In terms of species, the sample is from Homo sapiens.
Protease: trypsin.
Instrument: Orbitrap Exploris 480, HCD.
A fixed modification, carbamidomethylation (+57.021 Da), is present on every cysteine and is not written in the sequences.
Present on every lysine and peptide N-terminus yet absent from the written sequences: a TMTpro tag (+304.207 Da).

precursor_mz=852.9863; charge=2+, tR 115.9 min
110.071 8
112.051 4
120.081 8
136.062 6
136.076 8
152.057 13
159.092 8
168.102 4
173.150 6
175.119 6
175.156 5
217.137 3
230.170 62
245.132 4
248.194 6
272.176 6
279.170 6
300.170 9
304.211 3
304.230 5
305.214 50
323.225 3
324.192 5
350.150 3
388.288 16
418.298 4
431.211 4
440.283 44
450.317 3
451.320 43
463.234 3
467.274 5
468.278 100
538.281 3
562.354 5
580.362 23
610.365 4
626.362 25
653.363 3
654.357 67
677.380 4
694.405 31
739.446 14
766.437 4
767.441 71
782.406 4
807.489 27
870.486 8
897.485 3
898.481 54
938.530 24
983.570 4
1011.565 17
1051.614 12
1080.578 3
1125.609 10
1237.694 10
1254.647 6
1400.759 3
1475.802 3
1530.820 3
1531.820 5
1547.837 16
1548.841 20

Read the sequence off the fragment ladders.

At charge 2+, a precursor m/z of 852.9863 gives a neutral mass of 1703.958 Da.

y ions in order from the C-terminus, measured from water plus a proton (19.018):
y1 451.320: +432.302 = K(+304.21)
y2 580.362: +129.042 = E
y3 694.405: +114.043 = N
y4 807.489: +113.084 = L/I
y5 938.530: +131.041 = M
y6 1051.614: +113.084 = L/I
y7 1237.694: +186.080 = W
Last y ion to whole peptide (MH+): 467.27 = Y with the terminal +304.21

b ions in order from the N-terminus, measured from a proton (1.007):
b1 468.278: +467.271 = Y with the terminal +304.21
b2 654.357: +186.079 = W
b3 767.441: +113.084 = L/I
b4 898.481: +131.040 = M
b5 1011.565: +113.084 = L/I
b6 1125.609: +114.044 = N
b7 1254.647: +129.038 = E
Interval from the last b ion to the full peptide (MH+ less H2O): 432.31 = K(+304.21)

The peptide comes out as YWLMLNEK, calculated mass 1703.957 Da. The steps do not tell L from I, so the letters chosen there are not shown by the ladders.

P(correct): 99%
Ions assigned: 136.076 -> Imm-Y | 159.092 -> Imm-W | 217.137 -> internal LM-28 | 245.132 -> internal LM | 272.176 -> internal WL-28 | 300.170 -> internal WL | 305.214 -> tag ion | 431.211 -> internal WLM | 440.283 -> a1 | 451.320 -> y1 | 468.278 -> b1 | 562.354 -> y2-18 | 580.362 -> y2 | 626.362 -> a2 | 654.357 -> b2 | 677.380 -> y3-17 | 694.405 -> y3 | 739.446 -> a3 | 767.441 -> b3 | 807.489 -> y4 | 870.486 -> a4 | 898.481 -> b4 | 938.530 -> y5 | 983.570 -> a5 | 1011.565 -> b5 | 1051.614 -> y6 | 1125.609 -> b6 | 1237.694 -> y7 | 1254.647 -> b7